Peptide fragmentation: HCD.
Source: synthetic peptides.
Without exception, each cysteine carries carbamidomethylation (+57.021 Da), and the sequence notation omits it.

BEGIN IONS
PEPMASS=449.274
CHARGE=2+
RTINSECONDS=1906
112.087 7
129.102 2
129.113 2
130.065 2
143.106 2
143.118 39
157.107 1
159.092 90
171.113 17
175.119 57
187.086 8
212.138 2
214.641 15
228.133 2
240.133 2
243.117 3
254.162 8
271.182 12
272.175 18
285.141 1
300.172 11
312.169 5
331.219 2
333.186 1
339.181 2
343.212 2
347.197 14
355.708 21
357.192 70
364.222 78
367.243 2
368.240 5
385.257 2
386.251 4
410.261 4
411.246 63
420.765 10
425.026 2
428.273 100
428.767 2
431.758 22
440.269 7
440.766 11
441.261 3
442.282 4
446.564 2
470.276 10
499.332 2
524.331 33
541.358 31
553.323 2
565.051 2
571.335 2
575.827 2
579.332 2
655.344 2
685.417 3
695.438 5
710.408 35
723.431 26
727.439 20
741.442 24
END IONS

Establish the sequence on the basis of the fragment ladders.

The precursor sits at m/z 449.274 with charge 2+, so the neutral mass is 896.533 Da.

y series read C-terminus first; origin at water plus a proton (19.018):
y1 175.119: +156.101 = R
y2 331.219: +156.100 = R
y3 428.273: +97.054 = P
y4 541.358: +113.085 = L/I
y5 727.439: +186.081 = W
Step from the final y ion to the whole peptide (MH+): 170.10 = tentatively A + V, or G + L/I, order unknown

The b series is read from the N-terminus and starts from a proton (1.007):
b2 171.113: +170.106 = tentatively A + V, or G + L/I, order unknown
b3 357.192: +186.079 = W
b4 470.276: +113.084 = L/I
b6 723.431: +253.155 = tentatively P + R, order unknown
Last b ion to whole peptide (MH+, less water): 156.10 = R

Together the steps give [gap 170.106]WLPRR, with each open stretch written as its mass. Read L as L or I.

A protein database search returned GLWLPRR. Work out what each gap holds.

- GL: calculated 170.106, observed 170.106
The whole peptide comes to 896.534 Da, against 896.533 measured.

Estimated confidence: secure
Fragment annotation:
ion	m/z
imm(R-NH3)	112.087
imm(R)	129.113
a2	143.118
y1-H2O	157.107
imm(W)	159.092
b2	171.113
y1	175.119
int. PR	254.162
y4²⁺	271.182
int. LW-CO	272.175
int. LW	300.172
y2	331.219
b3-H2O	339.181
y5-NH3²⁺	355.708
b3	357.192
y5²⁺	364.222
int. LPR	367.243
y3-H2O	410.261
y3-NH3	411.246
y6²⁺	420.765
y3	428.273
precursor-H2O²⁺	440.269
precursor-NH3²⁺	440.766
a4	442.282
b4	470.276
y4-NH3	524.331
y4	541.358
int. WLPR	553.323
a6	695.438
y5-NH3	710.408
b6	723.431
y5	727.439